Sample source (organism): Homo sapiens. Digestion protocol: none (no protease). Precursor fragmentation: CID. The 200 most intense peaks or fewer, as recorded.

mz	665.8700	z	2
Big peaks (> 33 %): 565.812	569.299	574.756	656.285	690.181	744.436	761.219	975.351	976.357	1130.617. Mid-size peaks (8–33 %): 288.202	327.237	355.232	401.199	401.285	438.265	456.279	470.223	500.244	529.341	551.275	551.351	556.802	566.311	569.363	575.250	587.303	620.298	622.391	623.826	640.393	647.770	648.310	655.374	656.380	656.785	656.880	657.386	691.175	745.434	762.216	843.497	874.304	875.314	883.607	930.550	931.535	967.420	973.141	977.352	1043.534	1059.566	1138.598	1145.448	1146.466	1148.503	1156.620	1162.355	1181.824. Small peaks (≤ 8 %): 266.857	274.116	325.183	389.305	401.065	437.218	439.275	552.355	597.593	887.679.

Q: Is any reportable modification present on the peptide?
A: No modifications to list.

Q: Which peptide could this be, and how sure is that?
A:
1. TVAESVSQQILR (99%)

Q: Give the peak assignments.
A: 288.202: y2+; 401.285: y3+; 529.341: y4+; 744.436: y6+; 843.497: y7+; 930.550: y8+; 1059.566: y9+; 1130.617: y10+; 565.812: y10++; 401.199: b4+; 587.303: b6+; 1043.534: b10+; 1156.620: b11+; 556.802: y10-H2O++; 470.223: b5-H2O+; 569.299: b6-H2O+; 1138.598: b11-H2O+; 355.232: QIL internal; 566.311: y10++ iso1; 745.434: y6+ iso1

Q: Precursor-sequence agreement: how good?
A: The error is +0.2 ppm relative to the theoretical m/z of 665.8699.

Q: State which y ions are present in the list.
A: y2, y3, y4, y6, y7, y8, y9 and y10.

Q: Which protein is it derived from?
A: Active regulator of SIRT1 (RPS19BP1, Q86WX3), residues 85 to 96.

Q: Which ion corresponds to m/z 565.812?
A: m/z 565.812, ion y10++, the last 10 residues (AESVSQQILR), charge 2+.